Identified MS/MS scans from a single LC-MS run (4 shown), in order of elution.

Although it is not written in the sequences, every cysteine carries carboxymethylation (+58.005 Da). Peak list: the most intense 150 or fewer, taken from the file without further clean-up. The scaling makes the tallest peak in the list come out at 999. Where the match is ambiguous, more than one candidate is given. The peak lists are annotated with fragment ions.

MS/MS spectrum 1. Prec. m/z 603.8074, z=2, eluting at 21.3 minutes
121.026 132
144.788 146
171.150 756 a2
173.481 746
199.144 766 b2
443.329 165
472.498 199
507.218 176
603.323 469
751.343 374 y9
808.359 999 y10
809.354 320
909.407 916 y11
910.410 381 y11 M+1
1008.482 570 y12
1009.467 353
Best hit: VVVTGGGGGSSSSR
Assignment confidence: 90%
Other possibilities: nothing close

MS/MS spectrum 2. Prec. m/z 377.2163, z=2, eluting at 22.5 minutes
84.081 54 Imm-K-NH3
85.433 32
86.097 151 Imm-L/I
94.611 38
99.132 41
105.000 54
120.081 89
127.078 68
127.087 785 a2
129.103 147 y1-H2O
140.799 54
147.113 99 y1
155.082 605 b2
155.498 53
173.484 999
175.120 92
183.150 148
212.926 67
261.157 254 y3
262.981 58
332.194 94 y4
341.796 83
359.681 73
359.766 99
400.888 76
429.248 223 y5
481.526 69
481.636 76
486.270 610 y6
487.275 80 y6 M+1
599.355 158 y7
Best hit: GPIGPAGGK
Assignment confidence: 99%
Other possibilities: nothing close

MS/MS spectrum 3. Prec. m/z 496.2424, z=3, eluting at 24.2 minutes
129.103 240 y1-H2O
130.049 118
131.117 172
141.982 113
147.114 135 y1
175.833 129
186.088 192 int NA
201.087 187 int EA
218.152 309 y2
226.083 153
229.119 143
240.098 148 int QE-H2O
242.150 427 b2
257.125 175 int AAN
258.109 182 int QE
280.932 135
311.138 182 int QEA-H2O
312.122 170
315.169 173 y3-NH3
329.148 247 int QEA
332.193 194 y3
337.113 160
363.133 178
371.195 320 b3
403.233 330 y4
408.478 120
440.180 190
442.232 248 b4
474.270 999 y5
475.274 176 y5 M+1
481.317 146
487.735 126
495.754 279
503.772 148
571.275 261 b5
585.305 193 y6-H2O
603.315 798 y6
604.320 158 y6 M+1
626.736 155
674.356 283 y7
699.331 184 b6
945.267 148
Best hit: LQEAEQNAEAANAK
Assignment confidence: 99%
Other possibilities: nothing close

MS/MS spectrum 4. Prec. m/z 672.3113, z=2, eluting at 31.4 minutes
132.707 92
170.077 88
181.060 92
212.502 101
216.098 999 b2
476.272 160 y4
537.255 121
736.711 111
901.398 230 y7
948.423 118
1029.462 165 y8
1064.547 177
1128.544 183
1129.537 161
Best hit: SQVQDYM(+15.99)TEVK
Assignment confidence: 90%
Other possibilities: nothing close

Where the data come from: The biological material was derived from Mytilus edulis. Protease for the digest: trypsin. Data were collected on Orbitrap Fusion.